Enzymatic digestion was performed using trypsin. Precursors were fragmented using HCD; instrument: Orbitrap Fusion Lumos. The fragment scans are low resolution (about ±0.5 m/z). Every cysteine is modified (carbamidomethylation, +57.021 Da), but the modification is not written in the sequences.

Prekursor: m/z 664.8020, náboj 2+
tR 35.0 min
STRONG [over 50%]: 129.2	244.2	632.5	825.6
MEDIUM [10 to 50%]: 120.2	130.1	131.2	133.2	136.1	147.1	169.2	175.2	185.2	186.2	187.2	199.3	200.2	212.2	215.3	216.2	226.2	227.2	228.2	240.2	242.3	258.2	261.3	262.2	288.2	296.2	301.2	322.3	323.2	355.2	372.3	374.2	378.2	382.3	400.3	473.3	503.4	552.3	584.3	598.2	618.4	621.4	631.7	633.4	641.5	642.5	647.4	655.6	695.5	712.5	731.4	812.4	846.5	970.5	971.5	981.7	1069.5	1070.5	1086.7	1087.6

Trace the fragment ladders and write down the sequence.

Since the precursor at m/z 664.8020 has charge 2+, its neutral mass is 1327.589 Da.

y ions in order from the C-terminus, measured from water plus a proton (19.018):
y1 147.1: +128.1 = K/Q
y2 261.3: +114.2 = N
y3 374.2: +112.9 = L/I
y4 503.4: +129.2 = E
y5 618.4: +115.0 = D
y6 731.4: +113.0 = L/I
y7 846.5: +115.1 = D
From the last y ion to the whole peptide (MH+): 482.1 = an unassigned stretch

Stepping through the b ions from the N-terminus, beginning from a proton (1.007):
b ion 240.2: +239.2 = an unassigned stretch
b ion 355.2: +115.0 = D
b ion 598.2: +243.0 = a gap that fits D + K/Q, or E + N, or G + W, or R + S (order open)

Across the two ladders, b 355.2 to the complement of y 846.5: 127.9 = K/Q

Together the steps give {239.2}D(K/Q)DLDELN(K/Q), with each open stretch written as its mass. Mass does not tell L from I, so L stands for either.

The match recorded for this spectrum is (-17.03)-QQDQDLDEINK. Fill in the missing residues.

(-17.03)-QQ accounts for the 239.2 gap (calc. 239.091).
Calculated mass 1327.589 Da; observed 1327.589 Da.

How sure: 99%
What each peak is: [(129.2, "y(1)-H2O"), (147.1, "y(1)"), (212.2, "a(2)"), (240.2, "b(2)"), (261.3, "y(2)"), (355.2, "b(3)"), (374.2, "y(3)"), (503.4, "y(4)"), (598.2, "b(5)"), (618.4, "y(5)"), (731.4, "y(6)"), (846.5, "y(7)")]